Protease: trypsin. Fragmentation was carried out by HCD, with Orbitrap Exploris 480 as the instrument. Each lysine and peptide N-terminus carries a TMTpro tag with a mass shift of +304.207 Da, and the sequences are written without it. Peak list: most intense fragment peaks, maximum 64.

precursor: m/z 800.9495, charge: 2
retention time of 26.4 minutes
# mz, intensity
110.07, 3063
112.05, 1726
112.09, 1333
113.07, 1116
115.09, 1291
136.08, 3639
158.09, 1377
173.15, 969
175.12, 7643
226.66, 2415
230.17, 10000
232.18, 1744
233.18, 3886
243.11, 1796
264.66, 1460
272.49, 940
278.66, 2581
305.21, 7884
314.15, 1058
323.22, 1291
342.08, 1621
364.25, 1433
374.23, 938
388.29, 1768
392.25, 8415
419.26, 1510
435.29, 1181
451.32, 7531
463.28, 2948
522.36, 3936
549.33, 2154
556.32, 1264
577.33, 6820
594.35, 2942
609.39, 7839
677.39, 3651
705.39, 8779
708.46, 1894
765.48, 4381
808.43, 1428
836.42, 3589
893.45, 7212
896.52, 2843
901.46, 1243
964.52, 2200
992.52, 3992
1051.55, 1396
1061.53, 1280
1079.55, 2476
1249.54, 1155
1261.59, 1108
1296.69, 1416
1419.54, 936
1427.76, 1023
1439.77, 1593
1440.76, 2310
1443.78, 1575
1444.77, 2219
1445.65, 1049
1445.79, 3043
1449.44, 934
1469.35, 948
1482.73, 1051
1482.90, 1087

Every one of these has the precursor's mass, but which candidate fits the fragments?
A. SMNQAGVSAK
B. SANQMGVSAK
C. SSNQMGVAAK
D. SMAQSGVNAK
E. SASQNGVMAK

Choose B, SANQMGVSAK.

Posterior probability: 99%
What each peak is: b4 705.39, b1 392.25, cleaved tag 305.21, y3 609.39, y1 451.32, b6 893.45, b3 577.33, y5 765.48, b7 992.52, y2 522.36, a4 677.39, b5 836.42, b2 463.28, y6 896.52, b8 1079.55, a7 964.52, a3 549.33, y4 708.46, int NQ 243.11, a1 364.25, a5 808.43, a8 1051.55, b8-18 1061.53, a2 435.29, int ANQ 314.15, y5-18^2 374.23